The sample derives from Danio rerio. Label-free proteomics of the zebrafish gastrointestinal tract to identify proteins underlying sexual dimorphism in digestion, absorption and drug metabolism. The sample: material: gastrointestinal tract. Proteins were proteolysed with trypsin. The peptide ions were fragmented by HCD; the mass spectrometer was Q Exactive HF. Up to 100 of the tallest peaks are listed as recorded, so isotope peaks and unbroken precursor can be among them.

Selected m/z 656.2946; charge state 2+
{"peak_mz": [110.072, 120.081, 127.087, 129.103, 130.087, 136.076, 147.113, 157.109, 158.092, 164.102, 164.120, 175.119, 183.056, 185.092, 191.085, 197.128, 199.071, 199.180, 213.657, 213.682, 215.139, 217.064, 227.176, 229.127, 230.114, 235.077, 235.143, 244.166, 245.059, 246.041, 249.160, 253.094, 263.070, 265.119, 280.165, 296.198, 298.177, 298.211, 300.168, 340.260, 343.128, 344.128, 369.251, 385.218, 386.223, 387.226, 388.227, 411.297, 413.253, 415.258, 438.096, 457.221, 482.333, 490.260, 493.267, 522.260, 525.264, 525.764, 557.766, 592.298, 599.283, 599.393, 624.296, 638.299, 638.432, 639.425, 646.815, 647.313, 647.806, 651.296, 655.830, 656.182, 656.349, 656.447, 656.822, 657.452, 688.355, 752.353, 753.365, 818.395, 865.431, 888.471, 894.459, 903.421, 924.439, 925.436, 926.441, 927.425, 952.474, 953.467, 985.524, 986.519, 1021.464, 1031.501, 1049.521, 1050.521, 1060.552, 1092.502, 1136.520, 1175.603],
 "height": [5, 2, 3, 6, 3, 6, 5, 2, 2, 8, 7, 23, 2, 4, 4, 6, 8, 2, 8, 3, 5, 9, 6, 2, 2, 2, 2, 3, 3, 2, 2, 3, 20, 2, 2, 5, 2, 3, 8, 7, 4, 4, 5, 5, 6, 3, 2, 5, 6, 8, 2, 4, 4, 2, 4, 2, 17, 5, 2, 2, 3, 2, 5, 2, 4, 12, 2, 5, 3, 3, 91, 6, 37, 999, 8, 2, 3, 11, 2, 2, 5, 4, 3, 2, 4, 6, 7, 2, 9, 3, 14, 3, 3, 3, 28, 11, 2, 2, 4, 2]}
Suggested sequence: M[Oxidation]DPSLTEM[Oxidation]VEK
Est. probability: 99%
Mods: oxidation on M1 and oxidation on M8; Molecular formula: C53H90N12O22S2; Calculated mass: 1310.5734 Da; Precursor mass error: +0.9 ppm; Matched intensity: 11%; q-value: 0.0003; From protein: Intestinal-type alkaline phosphatase isoform X1 (alpi.2, A0AC58IF05); Taxon: Danio rerio; Measured neutral mass: 1310.575 Da
Explained peaks: y1-H2O = 129.10, y1-NH3 = 130.09, y1 = 147.11, b2-CH4SO = 199.07, a2 = 235.08, b2-H2O = 245.06, b2 = 263.07, int(PSL-H2O) = 280.17, int(PSL) = 298.18, y9-CH4SO 2+ = 493.27, y4 = 522.26, y9 2+ = 525.26, y9 2+ 13C = 525.76, precursor-CH4SO 2+ = 624.30, y5 = 651.30, y6-CH4SO = 688.36, y6 = 752.35, y7 = 865.43, y8-CH4SO = 888.47, y8 = 952.47, y9-CH4SO = 985.52, y9-CH4SO 13C = 986.52, y9-H2O = 1031.50, y9 = 1049.52, y9 13C = 1050.52